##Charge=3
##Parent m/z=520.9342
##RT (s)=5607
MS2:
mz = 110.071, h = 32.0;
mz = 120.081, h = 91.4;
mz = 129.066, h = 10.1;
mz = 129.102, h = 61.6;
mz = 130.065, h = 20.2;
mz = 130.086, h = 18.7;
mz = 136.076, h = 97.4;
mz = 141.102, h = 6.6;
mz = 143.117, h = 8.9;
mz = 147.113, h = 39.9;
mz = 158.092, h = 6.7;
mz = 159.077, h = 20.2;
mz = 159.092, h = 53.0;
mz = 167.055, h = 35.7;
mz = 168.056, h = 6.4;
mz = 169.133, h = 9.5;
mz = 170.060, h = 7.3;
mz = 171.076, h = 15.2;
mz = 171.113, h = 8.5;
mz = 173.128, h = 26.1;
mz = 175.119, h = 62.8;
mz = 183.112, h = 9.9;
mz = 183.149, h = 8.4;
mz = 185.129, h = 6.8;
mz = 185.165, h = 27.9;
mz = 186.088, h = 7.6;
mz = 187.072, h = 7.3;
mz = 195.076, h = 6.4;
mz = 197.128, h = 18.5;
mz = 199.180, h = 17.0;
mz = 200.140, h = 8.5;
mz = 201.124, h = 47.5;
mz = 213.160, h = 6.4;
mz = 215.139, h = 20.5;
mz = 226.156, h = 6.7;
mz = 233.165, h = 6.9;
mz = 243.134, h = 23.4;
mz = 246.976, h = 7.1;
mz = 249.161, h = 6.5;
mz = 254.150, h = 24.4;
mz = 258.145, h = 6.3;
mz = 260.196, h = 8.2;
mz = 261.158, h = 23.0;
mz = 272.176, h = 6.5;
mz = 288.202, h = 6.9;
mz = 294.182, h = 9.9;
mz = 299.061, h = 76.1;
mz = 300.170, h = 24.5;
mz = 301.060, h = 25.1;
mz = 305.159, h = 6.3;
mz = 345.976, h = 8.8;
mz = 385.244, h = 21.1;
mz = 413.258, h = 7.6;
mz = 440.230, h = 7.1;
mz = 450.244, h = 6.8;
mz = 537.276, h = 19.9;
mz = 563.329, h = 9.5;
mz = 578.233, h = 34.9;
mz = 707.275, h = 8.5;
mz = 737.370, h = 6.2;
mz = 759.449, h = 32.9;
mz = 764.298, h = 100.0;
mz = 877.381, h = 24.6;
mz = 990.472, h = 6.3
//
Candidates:
#1 ASILWLIGENC[Carbamidomethyl]ER, probability 99%
PTMs: carbamidomethylation on C11; Precursor error: +2.7 ppm; Explained intensity: 26%; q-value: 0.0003; Protein: AP-3 complex subunit beta-1 (AP3B1, O00203); Position in protein: 497-509; Measured neutral mass: 1559.781 Da
Ions assigned: y1 175.119, y4 578.233, y5 707.275, y6 764.298, y7 877.381, y8 990.472, b2 159.077, b4 385.244, y1-NH3 158.092, b3-H2O 254.150, Imm-W 159.092

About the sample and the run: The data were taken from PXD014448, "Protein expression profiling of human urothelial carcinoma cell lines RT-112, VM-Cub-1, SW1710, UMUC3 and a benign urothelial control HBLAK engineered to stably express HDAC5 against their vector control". Source organism: Homo sapiens. The enzyme used for digestion was trypsin. The fragmentation method was HCD, and the measurements were made on Q Exactive.